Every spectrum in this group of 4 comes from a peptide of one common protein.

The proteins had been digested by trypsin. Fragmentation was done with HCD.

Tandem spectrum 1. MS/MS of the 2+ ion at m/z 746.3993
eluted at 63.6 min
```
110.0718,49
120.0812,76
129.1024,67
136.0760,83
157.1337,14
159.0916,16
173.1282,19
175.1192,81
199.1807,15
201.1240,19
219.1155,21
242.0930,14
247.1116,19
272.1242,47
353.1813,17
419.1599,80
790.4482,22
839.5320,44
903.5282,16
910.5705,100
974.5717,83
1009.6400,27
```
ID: GDVM(ox)VALEM(ox)LLLR (confidence 0.99)
What each peak is:
175.1192: y1
272.1242: b3
419.1599: b4
790.4482: y6
839.5320: y7-CH4SO
903.5282: y7
910.5705: y8-CH4SO
974.5717: y8
1009.6400: y9-CH4SO

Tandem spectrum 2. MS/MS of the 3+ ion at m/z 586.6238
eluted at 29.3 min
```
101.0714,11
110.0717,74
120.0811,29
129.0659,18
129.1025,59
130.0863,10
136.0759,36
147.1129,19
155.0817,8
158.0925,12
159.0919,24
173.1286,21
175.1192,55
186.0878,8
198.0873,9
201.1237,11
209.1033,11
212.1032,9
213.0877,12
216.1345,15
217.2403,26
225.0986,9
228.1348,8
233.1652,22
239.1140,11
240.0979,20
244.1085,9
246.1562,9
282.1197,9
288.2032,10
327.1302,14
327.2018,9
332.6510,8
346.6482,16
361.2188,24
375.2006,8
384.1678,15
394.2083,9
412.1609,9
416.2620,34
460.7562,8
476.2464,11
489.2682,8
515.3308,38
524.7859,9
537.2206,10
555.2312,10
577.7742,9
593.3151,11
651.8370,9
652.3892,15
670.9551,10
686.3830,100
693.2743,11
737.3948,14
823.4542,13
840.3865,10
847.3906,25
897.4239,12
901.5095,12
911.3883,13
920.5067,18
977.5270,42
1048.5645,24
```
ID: QGGWGSHAGPGNHVQLR (confidence 0.99)
What each peak is:
101.0714: a1
110.0717: imm. H
129.0659: AG internal
155.0817: GP internal
158.0925: a2
159.0919: imm. W
175.1192: y1
186.0878: b2
209.1033: HA internal
212.1032: GPG internal
225.0986: b3-H2O
228.1348: VQ internal
244.1085: GW internal
282.1197: GSH internal
288.2032: y2
346.6482: b7-H2O++
412.1609: b4-NH3
416.2620: y3
460.7562: y8++
489.2682: y9++
515.3308: y4
524.7859: y10++
555.2312: b6-H2O
593.3151: y11++
652.3892: y5
693.2743: b7-NH3
823.4542: y7
920.5067: y8
977.5270: y9
1048.5645: y10

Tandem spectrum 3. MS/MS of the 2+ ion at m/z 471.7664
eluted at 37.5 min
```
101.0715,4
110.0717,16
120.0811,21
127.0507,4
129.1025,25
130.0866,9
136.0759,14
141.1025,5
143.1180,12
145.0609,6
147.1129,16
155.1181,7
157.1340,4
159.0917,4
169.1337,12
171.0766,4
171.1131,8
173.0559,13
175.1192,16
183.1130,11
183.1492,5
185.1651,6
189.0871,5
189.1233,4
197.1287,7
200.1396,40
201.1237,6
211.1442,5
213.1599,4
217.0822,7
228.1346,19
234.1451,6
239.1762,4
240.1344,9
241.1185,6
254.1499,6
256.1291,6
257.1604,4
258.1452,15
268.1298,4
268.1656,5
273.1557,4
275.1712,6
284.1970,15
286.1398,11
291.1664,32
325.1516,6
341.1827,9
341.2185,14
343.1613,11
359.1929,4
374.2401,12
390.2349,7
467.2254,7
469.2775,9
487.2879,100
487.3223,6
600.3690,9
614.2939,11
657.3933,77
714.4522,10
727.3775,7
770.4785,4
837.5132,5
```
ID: DGLGLPVGSK (confidence 0.99)
What each peak is:
129.1025: y1-H2O
130.0866: y1-NH3
143.1180: GL-CO internal
145.0609: a2
147.1129: y1
169.1337: PV-CO internal
171.1131: GL internal
173.0559: b2
183.1492: LP-CO internal
197.1287: PV internal
211.1442: LP internal
228.1346: GLG internal
234.1451: y2
254.1499: PVG internal
258.1452: a3
268.1298: b3-H2O
268.1656: GLP internal
273.1557: y3-H2O
284.1970: LGL internal
286.1398: b3
291.1664: y3
325.1516: b4-H2O
341.1827: PVGS internal
341.2185: GLGL internal
343.1613: b4
390.2349: y4
469.2775: y5-H2O
487.2879: y5
600.3690: y6
657.3933: y7
770.4785: y8

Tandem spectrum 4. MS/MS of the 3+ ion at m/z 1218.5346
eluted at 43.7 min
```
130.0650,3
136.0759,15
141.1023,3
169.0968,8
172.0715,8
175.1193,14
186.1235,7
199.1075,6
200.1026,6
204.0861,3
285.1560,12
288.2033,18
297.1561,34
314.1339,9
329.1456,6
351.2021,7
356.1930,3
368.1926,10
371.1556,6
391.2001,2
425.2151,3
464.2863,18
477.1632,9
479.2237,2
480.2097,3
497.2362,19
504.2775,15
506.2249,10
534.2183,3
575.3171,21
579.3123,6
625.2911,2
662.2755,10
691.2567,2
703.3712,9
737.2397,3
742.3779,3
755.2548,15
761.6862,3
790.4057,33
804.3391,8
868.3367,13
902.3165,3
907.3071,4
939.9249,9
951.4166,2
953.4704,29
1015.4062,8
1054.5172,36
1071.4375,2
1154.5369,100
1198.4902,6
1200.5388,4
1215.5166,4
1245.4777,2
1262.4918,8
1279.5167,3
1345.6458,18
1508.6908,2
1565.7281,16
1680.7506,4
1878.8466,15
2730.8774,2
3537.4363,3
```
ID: GNLANSNM(ox)M(ox)WGAPAQAEPTDGYQYTYSQASEIR (confidence 0.98)
What each peak is:
136.0759: imm. Y
141.1023: AP-CO internal
169.0968: AP internal
172.0715: b2
175.1193: y1
199.1075: PT internal
200.1026: AQ internal
285.1560: b3
288.2033: y2
297.1561: PAQ internal
314.1339: PTD internal
329.1456: QAE internal
356.1930: b4
368.1926: APAQ internal
371.1556: PTDG internal
480.2097: TYSQ internal
497.2362: PAQAE internal
504.2775: y4
534.2183: PTDGY internal
575.3171: y5
662.2755: PTDGYQ internal
703.3712: y6
790.4057: y7
939.9249: y16++
953.4704: y8
1054.5172: y9
1215.5166: b12-CH4SO
1262.4918: b12-NH3
1279.5167: b12
1345.6458: y11
1508.6908: y12
1565.7281: y13
1680.7506: y14
1878.8466: y16

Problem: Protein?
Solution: Transcriptional-regulating factor 1 (TRERF1, Q96PN7, Homo sapiens).

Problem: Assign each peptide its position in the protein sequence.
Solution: DGLGLPVGSK (63-72), QGGWGSHAGPGNHVQLR (82-98), GNLANSNMMWGAPAQAEPTDGYQYTYSQASEIR (99-131), GDVMVALEMLLLR (857-869).

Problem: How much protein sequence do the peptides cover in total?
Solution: Coverage: 73 of 1200 residues, 6%.